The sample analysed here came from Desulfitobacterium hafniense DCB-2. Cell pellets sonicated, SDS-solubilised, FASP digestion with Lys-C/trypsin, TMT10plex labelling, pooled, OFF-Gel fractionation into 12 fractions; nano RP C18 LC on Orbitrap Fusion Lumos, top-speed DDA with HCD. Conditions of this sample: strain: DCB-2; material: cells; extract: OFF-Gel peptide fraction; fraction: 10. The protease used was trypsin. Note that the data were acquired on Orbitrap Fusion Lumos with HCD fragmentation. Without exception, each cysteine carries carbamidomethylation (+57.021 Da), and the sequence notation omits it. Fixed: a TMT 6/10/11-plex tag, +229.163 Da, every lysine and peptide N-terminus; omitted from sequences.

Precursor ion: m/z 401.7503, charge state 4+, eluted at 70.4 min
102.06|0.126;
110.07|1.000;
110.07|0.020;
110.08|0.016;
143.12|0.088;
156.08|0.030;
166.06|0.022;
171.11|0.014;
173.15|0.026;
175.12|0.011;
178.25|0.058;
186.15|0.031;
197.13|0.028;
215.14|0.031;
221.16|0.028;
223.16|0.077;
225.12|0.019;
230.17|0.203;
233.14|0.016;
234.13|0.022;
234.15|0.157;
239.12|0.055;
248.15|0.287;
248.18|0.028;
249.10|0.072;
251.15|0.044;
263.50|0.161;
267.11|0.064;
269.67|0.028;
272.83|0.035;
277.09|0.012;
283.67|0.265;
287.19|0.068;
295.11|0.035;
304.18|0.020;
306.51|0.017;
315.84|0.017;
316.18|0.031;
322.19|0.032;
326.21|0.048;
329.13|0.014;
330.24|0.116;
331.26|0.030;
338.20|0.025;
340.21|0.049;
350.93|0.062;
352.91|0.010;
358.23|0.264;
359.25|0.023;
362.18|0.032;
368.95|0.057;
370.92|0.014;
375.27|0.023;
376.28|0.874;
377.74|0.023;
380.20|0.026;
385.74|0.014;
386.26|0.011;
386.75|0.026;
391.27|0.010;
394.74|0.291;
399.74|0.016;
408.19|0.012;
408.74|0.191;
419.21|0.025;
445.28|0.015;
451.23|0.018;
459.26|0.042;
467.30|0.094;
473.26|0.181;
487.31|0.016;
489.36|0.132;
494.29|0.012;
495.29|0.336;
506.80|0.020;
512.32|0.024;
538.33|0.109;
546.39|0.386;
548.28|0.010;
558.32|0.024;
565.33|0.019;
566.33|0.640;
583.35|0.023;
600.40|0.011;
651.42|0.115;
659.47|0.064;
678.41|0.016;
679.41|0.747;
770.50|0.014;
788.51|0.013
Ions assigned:
  376.28 y1
  489.36 y2
  546.39 y3
  659.47 y4
  330.24 y4(2+)
  788.51 y5
  287.19 b1
  358.23 b2
  495.29 b3
  248.15 b3(2+)
  566.33 b4
  283.67 b4(2+)
  679.41 b5
  340.21 b5(2+)
  408.74 b6(2+)
  272.83 b6(3+)
  473.26 b7(2+)
  315.84 b7(3+)
  558.32 b9(2+)
  359.25 y1-NH3
  770.50 y5-H2O
  399.74 b6-H2O(2+)
  467.30 a3
  538.33 a4
  651.42 a5
  143.12 internal LG-CO
  171.11 internal LG
  223.16 internal LH-CO
  239.12 internal HE-CO
  249.10 internal HE-H2O
  251.15 internal LH
  267.11 internal HE
  322.19 internal HAL
  362.18 internal LHE-H2O
  380.20 internal LHE
  451.23 internal ALHE
  102.06 immonium E
  110.07 immonium H
  230.17 tag ion
Call: GAHALHELGIK, probability 99%
Mods: only the fixed ones | Theoretical neutral mass: 1602.9612 Da | Error: +6.8 ppm | Matched intensity: 80% | Source protein: FAD-dependent pyridine nucleotide-disulphide oxidoreductase (Dhaf_3154, B8G1C4) | Position in protein: 155-165 | Measured neutral mass: 1602.972 Da